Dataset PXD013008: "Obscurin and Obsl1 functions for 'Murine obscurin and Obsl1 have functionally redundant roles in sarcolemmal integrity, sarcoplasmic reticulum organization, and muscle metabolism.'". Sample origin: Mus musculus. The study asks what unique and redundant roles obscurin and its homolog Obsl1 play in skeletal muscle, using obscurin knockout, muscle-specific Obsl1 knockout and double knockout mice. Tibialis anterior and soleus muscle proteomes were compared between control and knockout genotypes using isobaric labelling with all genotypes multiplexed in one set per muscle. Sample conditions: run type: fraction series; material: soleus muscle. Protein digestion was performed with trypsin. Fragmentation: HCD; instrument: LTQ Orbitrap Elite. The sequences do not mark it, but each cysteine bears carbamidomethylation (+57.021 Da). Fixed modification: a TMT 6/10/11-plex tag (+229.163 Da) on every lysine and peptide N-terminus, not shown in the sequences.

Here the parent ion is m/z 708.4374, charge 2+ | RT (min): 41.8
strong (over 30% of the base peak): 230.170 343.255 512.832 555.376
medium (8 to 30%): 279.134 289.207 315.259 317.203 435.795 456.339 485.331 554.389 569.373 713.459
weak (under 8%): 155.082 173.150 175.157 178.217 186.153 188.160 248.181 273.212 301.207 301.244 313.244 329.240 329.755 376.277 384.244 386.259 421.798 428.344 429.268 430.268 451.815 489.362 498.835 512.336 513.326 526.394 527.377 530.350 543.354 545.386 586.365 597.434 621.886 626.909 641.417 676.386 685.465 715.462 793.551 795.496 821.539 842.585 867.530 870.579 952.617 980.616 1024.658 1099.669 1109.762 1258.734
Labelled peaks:
mz,ion
279.13,y2
1099.67,y8
317.20,b1
513.33,b3
870.58,b4
435.80,b4^2+
1024.66,b6
512.83,b6^2+
569.37,b7^2+
289.21,a1
386.26,a2
485.33,a3
842.59,a4
554.39,PVK internal
230.17,whole tag
Best hit: SPVKPGIPY (90%)
Modifications: only the fixed ones
Theoretical neutral mass: 1414.8590 Da
Bond coverage: 5 of 8
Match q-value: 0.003
Measured neutral mass: 1414.860 Da
Order not fixed by the main ion series: P2-V3, P5-G6, P8-Y9